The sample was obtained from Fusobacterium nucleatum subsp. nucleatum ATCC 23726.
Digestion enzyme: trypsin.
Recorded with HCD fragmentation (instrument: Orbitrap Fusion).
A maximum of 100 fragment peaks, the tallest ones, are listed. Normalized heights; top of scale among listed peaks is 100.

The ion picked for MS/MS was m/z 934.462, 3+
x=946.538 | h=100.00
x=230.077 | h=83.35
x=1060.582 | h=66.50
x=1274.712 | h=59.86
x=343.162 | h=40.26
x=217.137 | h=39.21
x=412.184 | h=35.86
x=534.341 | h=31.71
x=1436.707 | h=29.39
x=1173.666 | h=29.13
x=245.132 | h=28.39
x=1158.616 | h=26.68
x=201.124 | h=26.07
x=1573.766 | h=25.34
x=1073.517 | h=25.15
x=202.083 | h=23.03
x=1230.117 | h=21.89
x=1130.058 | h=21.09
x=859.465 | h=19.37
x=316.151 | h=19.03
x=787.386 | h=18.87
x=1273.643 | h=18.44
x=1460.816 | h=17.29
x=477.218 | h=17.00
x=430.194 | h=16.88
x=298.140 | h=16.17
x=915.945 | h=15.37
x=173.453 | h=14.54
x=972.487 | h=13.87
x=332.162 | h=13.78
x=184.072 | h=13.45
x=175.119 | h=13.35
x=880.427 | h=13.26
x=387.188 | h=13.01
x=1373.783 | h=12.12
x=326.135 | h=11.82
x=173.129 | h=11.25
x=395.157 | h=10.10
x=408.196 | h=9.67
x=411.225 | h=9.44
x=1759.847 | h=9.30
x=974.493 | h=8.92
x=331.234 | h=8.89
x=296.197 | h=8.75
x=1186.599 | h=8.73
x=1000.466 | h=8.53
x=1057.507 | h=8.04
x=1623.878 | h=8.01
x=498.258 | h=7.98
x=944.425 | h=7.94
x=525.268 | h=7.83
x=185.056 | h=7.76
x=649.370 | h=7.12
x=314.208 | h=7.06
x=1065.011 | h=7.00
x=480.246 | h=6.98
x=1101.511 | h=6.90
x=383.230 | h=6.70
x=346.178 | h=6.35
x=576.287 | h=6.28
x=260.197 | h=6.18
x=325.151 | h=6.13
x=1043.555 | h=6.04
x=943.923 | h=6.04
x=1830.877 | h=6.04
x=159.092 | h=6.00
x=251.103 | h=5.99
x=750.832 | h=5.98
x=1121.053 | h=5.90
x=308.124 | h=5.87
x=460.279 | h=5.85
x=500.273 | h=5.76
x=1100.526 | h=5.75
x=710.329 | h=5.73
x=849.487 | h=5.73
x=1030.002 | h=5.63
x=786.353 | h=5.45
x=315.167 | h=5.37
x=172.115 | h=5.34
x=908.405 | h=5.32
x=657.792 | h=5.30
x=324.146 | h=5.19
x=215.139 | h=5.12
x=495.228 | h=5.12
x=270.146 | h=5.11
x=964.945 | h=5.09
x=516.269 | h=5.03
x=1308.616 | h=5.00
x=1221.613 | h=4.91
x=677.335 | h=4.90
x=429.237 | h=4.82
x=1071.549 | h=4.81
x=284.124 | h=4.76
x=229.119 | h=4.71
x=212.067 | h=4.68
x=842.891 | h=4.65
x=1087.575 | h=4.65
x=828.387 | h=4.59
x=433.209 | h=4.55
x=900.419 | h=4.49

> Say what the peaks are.
* 260.197 = y2
* 331.234 = y3
* 460.279 = y4
* 859.465 = y7
* 974.493 = y8
* 1087.575 = y9
* 1158.616 = y10
* 1273.643 = y11
* 1436.707 = y12
* 1573.766 = y13
* 787.386 = y13(2+)
* 1759.847 = y14
* 880.427 = y14(2+)
* 1830.877 = y15
* 915.945 = y15(2+)
* 972.487 = y16(2+)
* 1030.002 = y17(2+)
* 1073.517 = y18(2+)
* 1130.058 = y19(2+)
* 1186.599 = y20(2+)
* 1230.117 = y21(2+)
* 230.077 = b2
* 343.162 = b3
* 430.194 = b4
* 314.208 = y3-17
* 1065.011 = y18-17(2+)
* 1121.053 = y19-18(2+)
* 1221.613 = y21-17(2+)
* 212.067 = b2-18
* 325.151 = b3-18
* 326.135 = b3-17
* 412.184 = b4-18
* 525.268 = b5-18
* 202.083 = a2
* 315.167 = a3
* 173.129 = internal IS-28
* 201.124 = internal IS
* 229.119 = internal DI
* 298.140 = internal DIS-18
* 316.151 = internal DIS
* 324.146 = internal WH
* 387.188 = internal SDIA
* 429.237 = internal DISL
* 159.092 = immonium W

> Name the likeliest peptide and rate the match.
NDISLLSDIAWHYDALDRNEEALK [0.99]

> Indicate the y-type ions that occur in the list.
y2, y3, y4, y7, y8, y9, y10, y11, y12, y13, y14, y15, y16, y17, y18, y19, y20 and y21.

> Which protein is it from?
Tetratricopeptide repeat protein (HMPREF0397_0106, D5RA71), residues 386 to 409.